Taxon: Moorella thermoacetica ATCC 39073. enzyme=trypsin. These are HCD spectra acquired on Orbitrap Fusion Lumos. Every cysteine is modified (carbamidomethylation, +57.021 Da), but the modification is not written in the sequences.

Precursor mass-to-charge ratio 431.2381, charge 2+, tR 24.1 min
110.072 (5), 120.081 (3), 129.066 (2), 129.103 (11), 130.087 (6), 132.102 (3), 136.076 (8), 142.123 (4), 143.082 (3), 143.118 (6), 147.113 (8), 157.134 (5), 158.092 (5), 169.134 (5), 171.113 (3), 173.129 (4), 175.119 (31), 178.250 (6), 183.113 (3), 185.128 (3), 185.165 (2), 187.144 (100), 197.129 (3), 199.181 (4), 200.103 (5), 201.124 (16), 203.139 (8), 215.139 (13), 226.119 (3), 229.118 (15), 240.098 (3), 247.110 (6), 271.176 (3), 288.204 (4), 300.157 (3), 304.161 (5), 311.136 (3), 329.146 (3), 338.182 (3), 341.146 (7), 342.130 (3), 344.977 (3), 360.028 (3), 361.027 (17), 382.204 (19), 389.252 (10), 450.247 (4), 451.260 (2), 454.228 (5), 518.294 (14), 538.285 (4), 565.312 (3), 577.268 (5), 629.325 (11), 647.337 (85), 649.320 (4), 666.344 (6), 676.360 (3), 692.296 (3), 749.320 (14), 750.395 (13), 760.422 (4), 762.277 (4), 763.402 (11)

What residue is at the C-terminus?
Arginine, written R.

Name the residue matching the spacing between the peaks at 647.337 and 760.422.
Observed difference: 113.085. Matching residue: leucine or isoleucine (L/I). Residue mass: 113.084.

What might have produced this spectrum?
TIEETLR
Certainty: confident, 99%

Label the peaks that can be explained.
y1 +R at 175.119, y2 +L at 288.204, y3 +T at 389.252, y4 +E at 518.294, y5 +E at 647.337, y6 +I at 760.422, b2 +TI at 215.139, y1-NH3 at 158.092, y2-NH3 at 271.176, y5-H2O at 629.325, b2-H2O at 197.129, a2 at 187.144

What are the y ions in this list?
y1, y2, y3, y4, y5 and y6.

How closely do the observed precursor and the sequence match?
theoretical_mz=431.2374; error=+1.5 ppm.

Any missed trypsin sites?
Missed sites: 0.

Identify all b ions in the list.
b2.